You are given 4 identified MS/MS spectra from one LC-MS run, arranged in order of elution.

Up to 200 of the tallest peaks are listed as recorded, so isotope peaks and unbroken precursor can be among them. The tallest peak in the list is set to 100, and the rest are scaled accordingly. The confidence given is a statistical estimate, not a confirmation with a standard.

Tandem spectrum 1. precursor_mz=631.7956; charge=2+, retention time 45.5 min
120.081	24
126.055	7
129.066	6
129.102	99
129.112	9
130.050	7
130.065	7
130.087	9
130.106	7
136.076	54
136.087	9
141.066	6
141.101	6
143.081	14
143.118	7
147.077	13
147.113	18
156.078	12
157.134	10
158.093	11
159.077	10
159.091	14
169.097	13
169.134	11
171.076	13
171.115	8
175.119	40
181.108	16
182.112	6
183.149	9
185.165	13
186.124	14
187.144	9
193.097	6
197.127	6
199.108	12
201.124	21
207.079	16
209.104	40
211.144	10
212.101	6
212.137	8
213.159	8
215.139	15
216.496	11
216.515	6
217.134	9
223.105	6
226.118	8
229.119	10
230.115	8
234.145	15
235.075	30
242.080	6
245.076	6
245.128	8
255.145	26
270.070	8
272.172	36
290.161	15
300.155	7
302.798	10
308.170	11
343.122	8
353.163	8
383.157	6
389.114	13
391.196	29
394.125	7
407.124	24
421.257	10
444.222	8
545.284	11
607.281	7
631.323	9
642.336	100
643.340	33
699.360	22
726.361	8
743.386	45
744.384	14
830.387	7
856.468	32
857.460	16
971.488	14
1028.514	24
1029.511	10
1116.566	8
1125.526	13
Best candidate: M[+15.9949]SGDITPSWPR [very high, 99%]
Mods: oxidation on M1; Theoretical neutral mass: 1261.5761 Da
Assignments:
m/z 129.11: imm R
m/z 158.09: y1-NH3
m/z 159.09: imm W
m/z 171.08: b2-CH4SO
m/z 175.12: y1
m/z 207.08: a2
m/z 235.08: b2
m/z 255.15: y2-NH3
m/z 272.17: y2
m/z 343.12: b4-CH4SO
m/z 389.11: b4-H2O
m/z 407.12: b4
m/z 545.28: y4
m/z 642.34: y5
m/z 643.34: y5 M+1
m/z 726.36: y6-NH3
m/z 743.39: y6
m/z 744.38: y6 M+1
m/z 856.47: y7
m/z 971.49: y8
m/z 1028.51: y9
m/z 1029.51: y9 M+1

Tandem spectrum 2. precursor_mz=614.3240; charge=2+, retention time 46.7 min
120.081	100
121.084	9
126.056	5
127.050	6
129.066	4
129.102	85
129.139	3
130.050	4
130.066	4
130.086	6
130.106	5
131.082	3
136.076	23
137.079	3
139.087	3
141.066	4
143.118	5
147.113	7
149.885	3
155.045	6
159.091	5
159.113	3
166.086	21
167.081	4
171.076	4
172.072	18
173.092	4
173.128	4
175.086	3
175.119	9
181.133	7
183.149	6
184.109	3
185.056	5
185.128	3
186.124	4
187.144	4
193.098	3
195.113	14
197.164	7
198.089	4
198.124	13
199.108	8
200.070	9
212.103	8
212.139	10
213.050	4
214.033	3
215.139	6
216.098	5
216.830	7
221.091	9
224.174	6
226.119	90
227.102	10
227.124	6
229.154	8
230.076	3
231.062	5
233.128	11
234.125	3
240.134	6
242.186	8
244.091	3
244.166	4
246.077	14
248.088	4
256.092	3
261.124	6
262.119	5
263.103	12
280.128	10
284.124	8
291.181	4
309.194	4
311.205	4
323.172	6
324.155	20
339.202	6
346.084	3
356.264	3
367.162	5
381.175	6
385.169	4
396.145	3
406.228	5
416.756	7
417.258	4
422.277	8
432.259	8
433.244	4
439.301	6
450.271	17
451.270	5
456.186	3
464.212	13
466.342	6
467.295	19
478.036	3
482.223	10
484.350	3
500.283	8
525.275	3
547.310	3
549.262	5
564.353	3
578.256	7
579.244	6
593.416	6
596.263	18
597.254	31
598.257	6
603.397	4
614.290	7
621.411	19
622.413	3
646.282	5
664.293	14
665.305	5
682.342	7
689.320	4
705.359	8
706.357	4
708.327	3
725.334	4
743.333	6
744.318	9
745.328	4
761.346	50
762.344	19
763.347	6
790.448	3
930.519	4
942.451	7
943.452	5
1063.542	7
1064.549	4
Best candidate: KLPQPPEGTNF [very high, 99%]
Mods: none; Theoretical neutral mass: 1226.6295 Da
Assignments:
m/z 120.08: imm F
m/z 121.08: imm F M+1
m/z 166.09: y1
m/z 224.17: b2-H2O
m/z 242.19: b2
m/z 262.12: y2-H2O
m/z 263.10: y2-NH3
m/z 280.13: y2
m/z 284.12: int. PEG
m/z 323.17: int. PQP
m/z 324.16: int. PPE
m/z 339.20: int. LPQ
m/z 381.18: y3
m/z 385.17: int. PEGT
m/z 439.30: a4
m/z 450.27: b4-NH3
m/z 451.27: b4-NH3 M+1
m/z 467.30: b4
m/z 482.22: int. PPEGT
m/z 549.26: int. PQPPE
m/z 564.35: b5
m/z 596.26: int. PPEGTN
m/z 646.28: y6-H2O
m/z 664.29: y6
m/z 743.33: y7-H2O
m/z 744.32: y7-NH3
m/z 761.35: y7
m/z 762.34: y7 M+1
m/z 763.35: y7 M+2
m/z 790.45: b7

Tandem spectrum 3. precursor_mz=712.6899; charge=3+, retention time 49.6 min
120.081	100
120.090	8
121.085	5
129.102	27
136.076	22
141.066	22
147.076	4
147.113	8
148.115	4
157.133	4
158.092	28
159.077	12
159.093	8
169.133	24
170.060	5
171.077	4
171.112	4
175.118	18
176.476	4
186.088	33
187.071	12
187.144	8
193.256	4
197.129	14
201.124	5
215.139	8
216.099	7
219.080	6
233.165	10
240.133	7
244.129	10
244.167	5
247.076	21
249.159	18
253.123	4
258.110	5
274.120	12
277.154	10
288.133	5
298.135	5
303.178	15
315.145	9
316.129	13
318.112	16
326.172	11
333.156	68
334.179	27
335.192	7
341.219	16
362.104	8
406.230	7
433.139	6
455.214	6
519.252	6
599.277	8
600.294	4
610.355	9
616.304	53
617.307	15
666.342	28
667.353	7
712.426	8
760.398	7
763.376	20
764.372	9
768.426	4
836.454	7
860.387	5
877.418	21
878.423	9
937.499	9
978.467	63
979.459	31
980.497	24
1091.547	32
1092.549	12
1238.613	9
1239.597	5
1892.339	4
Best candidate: ADMDALPVEEKTGLPYASTK [high, 90%]
Mods: none; Theoretical neutral mass: 2135.0456 Da
Assignments:
m/z 129.10: y1-H2O
m/z 136.08: imm Y
m/z 147.11: y1
m/z 159.08: a2
m/z 159.09: y3-H2O++
m/z 187.07: b2
m/z 318.11: b3
m/z 335.19: y3
m/z 406.23: y4
m/z 433.14: b4
m/z 666.34: y6
m/z 760.40: y14++
m/z 836.45: y8
m/z 937.50: y9
Probable second peptide in the scan: NAFITNFPSEQR (2+), giving y1 175.12, b2 186.09, y2 303.18, b3 333.16, y4 519.25, y5 616.30, y6 763.38, y7 877.42, y8 978.47, y9 1091.55, y10 1238.61

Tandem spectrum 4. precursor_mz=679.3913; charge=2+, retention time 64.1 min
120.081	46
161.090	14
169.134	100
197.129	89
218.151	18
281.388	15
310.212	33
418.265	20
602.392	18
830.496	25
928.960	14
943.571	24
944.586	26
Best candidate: MSPVLLDALTVAK [high, 90%]
Mods: none; Theoretical neutral mass: 1356.7687 Da
Assignments:
m/z 218.15: y2
m/z 310.21: int. PVL
m/z 418.27: y4
m/z 602.39: y6
m/z 830.50: y8
m/z 943.57: y9

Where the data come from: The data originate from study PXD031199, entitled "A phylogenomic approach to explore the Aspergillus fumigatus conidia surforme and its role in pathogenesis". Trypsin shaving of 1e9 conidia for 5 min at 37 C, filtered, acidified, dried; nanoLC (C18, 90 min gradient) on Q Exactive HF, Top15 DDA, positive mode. Conditions of this sample: material: conidial surface peptides (trypsin shaving); medium: potato dextrose agar. Proteolysis was carried out with trypsin. The experiment used Q Exactive HF as its mass spectrometer.